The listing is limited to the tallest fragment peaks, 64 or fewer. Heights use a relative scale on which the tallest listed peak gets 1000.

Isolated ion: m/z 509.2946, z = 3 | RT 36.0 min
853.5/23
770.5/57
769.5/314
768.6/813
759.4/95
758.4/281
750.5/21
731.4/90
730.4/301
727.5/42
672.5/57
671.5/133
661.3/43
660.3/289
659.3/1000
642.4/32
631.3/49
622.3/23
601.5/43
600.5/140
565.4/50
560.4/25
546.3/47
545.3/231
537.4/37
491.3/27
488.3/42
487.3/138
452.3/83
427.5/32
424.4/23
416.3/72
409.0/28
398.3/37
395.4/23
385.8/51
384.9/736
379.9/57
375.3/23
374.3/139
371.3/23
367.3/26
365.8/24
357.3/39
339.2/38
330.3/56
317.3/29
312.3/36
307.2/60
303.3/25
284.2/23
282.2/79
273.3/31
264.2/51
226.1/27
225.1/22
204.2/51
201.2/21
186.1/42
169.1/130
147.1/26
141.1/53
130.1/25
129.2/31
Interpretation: RASTENVPAIIGLGK
P(correct): 99%
Molecular formula: C66H116N20O21
Cleavages seen: 11 of 14
Measured neutral mass: 1524.862 Da
Residues whose order the peaks leave open: R1-T4
Ion assignments: 147.1 is y1, 204.2 is y2, 317.3 is y3, 357.3 is y4-NH3, 374.3 is y4, 375.3 is y4 13C, 384.9 is y8++, 398.3 is b4-H2O, 416.3 is b4, 487.3 is y5, 488.3 is y5 13C, 545.3 is b5, 546.3 is b5 13C, 600.5 is y6, 601.5 is y6 13C, 642.4 is b6-NH3, 659.3 is b6, 660.3 is b6 13C, 671.5 is y7, 672.5 is y7 13C, 758.4 is b7, 759.4 is b7 13C, 768.6 is y8, 769.5 is y8 13C

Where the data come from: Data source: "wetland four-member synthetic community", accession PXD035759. Sample conditions: organism: Ruminiclostridium cellulolyticum + Desulfovibrio vulgaris + Methanospirillum hungatei + Methanosaeta concilii; strain: H10 + Hildenborough + JF-1 + GP6; material: cells (quad-culture cell pellet); medium: modified VM medium with 10 g/L cellulose. enzyme=trypsin. Fragment spectra were generated by HCD and measured on LTQ Orbitrap Elite. Fragment tolerance: 0.5 m/z.